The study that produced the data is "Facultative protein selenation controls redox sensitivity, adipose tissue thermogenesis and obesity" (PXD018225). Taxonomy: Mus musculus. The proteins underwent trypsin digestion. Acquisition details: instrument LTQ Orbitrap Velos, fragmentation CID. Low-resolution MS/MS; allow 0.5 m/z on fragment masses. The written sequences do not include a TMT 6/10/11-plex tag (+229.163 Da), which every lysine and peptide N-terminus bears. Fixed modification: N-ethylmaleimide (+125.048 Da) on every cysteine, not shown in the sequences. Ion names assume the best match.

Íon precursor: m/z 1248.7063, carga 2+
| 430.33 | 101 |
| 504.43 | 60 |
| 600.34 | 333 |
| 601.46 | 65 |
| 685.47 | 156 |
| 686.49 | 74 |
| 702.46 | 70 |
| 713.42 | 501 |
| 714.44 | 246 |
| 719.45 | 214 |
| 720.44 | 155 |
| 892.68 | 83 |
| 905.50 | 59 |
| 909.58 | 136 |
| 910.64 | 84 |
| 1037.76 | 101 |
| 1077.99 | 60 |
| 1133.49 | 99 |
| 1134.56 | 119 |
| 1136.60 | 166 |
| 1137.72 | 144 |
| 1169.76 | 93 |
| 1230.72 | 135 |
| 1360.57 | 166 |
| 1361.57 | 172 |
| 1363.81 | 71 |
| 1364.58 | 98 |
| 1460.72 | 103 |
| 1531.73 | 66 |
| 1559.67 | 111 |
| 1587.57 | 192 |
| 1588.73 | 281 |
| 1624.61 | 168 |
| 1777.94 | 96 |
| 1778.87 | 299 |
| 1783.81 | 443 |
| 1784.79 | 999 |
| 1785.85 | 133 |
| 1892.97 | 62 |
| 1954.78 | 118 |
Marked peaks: 504.43 is y3 +GAK | 719.45 is y5 +NT | 905.50 is y7 +AD | 1133.49 is y8 +C | 1360.57 is y10 +IN | 1587.57 is y13 +GAV | 1783.81 is y15 +PV | 892.68 is y15++ | 1077.99 is y19++ | 430.33 is b2 +IS | 600.34 is b4 +LG | 713.42 is b5 +L | 909.58 is b7 +PV | 1037.76 is b9 +GA | 1136.60 is b10 +V | 1363.81 is b12 +IN | 1777.94 is b15 +CAD | 702.46 is y5-NH3 | 685.47 is a5 | 601.46 is b4 isotope | 714.44 is b5 isotope | 910.64 is b7 isotope | 1137.72 is b10 isotope | 1361.57 is y10 isotope
Sequences that fit:
* ISLGLPVGAVINCADNTGAK (confident)
Mods: only the fixed ones
Precursor error: +6.3 ppm
Matched intensity: 56%
Bonds covered: 11 of 19
Source protein: Large ribosomal subunit protein uL14 (Rpl23, P62830)
Organism: Mus musculus
Observed mass: 2495.398 Da